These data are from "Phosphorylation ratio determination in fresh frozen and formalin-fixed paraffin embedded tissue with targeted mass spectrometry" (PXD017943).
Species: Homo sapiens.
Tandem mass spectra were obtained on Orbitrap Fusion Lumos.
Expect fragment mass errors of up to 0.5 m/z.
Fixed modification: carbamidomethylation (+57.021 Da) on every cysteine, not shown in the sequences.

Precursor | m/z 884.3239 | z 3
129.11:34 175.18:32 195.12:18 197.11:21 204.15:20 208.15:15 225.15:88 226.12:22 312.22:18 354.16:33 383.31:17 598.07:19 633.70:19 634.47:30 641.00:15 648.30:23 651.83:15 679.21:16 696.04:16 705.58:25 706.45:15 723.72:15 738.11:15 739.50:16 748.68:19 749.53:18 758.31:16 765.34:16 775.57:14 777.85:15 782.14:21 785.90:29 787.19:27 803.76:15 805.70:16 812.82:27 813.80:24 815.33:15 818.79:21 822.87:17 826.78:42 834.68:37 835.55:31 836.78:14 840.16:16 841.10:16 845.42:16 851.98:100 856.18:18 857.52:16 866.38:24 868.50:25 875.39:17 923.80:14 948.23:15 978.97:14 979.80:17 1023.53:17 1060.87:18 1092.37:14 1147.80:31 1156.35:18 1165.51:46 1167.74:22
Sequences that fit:
#1 SHEEDDNDDDDVS(+79.97)TEYGHQAHR (55%)
#2 SHEEDDNDDDDVST(+79.97)EYGHQAHR (45%)
From protein: Sarcoplasmic reticulum histidine-rich calcium-binding protein (HRC, P23327); Position in protein: 299-320; Species: Homo sapiens
Peaks accounted for (first sequence):
129.11 34 ?
175.18 32 y1
195.12 18 ?
197.11 21 a2
204.15 20 ?
208.15 15 ?
225.15 88 b2
226.12 22 ?
312.22 18 y2
354.16 33 b3
383.31 17 y3
598.07 19 ?
633.70 19 ?
634.47 30 ?
641.00 15 ?
648.30 23 y5
651.83 15 ?
679.21 16 ?
696.04 16 ?
705.58 25 ?
706.45 15 ?
723.72 15 ?
738.11 15 ?
739.50 16 ?
748.68 19 ?
749.53 18 ?
758.31 16 ?
765.34 16 ?
775.57 14 ?
777.85 15 ?
782.14 21 ?
785.90 29 ?
787.19 27 ?
803.76 15 ?
805.70 16 ?
812.82 27 ?
813.80 24 ?
815.33 15 ?
818.79 21 b14-H2O²⁺
822.87 17 ?
826.78 42 ?
834.68 37 ?
835.55 31 ?
836.78 14 ?
840.16 16 ?
841.10 16 ?
845.42 16 ?
851.98 100 precursor-H3PO4³⁺
856.18 18 ?
857.52 16 ?
866.38 24 ?
868.50 25 y7
875.39 17 ?
923.80 14 ?
948.23 15 ?
978.97 14 ?
979.80 17 ?
1023.53 17 ?
1060.87 18 ?
1092.37 14 ?
1147.80 31 ?
1156.35 18 ?
1165.51 46 ?
1167.74 22 ?